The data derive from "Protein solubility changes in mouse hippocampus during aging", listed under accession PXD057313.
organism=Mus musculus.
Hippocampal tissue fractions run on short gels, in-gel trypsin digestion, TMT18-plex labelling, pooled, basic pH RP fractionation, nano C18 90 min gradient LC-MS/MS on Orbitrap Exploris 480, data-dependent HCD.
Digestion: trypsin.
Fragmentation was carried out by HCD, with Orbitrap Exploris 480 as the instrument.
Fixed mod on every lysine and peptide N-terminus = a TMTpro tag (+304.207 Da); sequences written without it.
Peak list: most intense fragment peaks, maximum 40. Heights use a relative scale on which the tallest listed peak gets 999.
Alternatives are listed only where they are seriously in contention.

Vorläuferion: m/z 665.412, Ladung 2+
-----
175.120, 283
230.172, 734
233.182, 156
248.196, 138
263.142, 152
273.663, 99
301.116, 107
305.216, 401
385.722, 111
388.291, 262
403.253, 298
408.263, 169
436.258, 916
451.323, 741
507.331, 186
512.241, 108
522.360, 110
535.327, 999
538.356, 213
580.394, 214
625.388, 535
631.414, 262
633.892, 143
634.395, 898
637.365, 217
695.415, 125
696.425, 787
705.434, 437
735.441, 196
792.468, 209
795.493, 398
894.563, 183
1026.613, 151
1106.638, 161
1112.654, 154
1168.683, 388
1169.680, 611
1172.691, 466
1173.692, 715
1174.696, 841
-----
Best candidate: MVVASSK
Confidence in the match: secure, 99%
Calculated mass: 1328.7983 Da
Share of listed intensity explained: 50%
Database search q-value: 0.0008
Neutral mass: 1328.809 Da
Order not shown by the fragments: none
Annotated peaks:
451.323 → y(1)+ +K
538.356 → y(2)+ +S
625.388 → y(3)+ +S
696.425 → y(4)+ +A
795.493 → y(5)+ +V
894.563 → y(6)+ +V
436.258 → b(1)+ +M
535.327 → b(2)+ +V
634.395 → b(3)+ +V
705.434 → b(4)+ +A
792.468 → b(5)+ +S
408.263 → a(1)+
507.331 → a(2)+
305.216 → whole tag